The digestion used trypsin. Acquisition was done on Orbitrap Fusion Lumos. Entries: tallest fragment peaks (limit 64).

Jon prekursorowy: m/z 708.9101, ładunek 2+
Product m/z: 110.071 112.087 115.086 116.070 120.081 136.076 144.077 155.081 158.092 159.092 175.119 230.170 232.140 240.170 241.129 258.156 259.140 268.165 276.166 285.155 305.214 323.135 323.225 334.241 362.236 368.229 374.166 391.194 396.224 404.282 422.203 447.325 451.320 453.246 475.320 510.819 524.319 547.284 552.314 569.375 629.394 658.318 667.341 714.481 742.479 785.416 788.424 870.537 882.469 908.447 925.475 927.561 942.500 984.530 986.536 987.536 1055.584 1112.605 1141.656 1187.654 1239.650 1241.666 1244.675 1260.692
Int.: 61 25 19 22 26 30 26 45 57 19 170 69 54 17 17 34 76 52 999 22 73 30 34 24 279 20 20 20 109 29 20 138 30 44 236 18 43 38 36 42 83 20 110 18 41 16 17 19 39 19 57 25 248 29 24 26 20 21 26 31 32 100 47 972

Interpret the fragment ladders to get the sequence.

The uncharged mass of the precursor at m/z 708.9101 (2+) is 1415.806 Da.

The y ions, taken from the C-terminus, build up from water plus a proton (19.018):
y1 175.119: +156.101 = R
y2 276.166: +101.047 = T
y3 391.194: +115.028 = D
y? 547.284: +156.090 = a gap, perhaps R, or G + V
y? 788.424: +241.140 = a gap, perhaps L/I + Q
y? 942.500: +154.076 = a gap, perhaps G + P
y? 1055.584: +113.084 = L/I
Spacing between the final y ion and MH+: 361.23 = G with the terminal +304.21

b fragments, read from the N-terminus, starting with one proton (1.007):
b1 362.236: +361.229 = G with the terminal +304.21
b2 475.320: +113.084 = L/I
b4 629.394: +154.074 = a gap, perhaps G + P
b5 742.479: +113.085 = L/I
b6 870.537: +128.058 = Q
b7 927.561: +57.024 = G
b9 1141.656: +214.095 = a gap, perhaps D + V
Last b ion to whole peptide (MH+, less water): 257.15 = a gap, perhaps R + T

Across the two ladders, b 927.561 to the complement of y 391.194: 99.07 = V

These singly charged ions give only part of the sequence: (+304.21)-GL(154.074 Da)LQGVDTR. I and L are not distinguished.

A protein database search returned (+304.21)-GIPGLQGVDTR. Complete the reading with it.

154.074 Da is PG, whose residues add up to 154.074.
Whole peptide: calculated 1415.806 Da, measured 1415.806.

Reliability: secure, 99%
Identified fragments:
y1	175.119
y2	276.166
y3	391.194
y5	547.284
y7	788.424
y9	942.500
y10	1055.584
b1	362.236
b2	475.320
b4	629.394
b5	742.479
b6	870.537
b7	927.561
b9	1141.656
y1-NH3	158.092
y2-H2O	258.156
y2-NH3	259.140
y3-NH3	374.166
y6-NH3	658.318
y9-NH3	925.475
a1	334.241
a2	447.325
a5	714.481
PG internal	155.081
IPG internal	268.165
QGV internal	285.155
PGLQ internal	396.224
PGLQG internal	453.246
PGLQGV internal	552.314
R-NH3 immonium	112.087
whole tag	305.214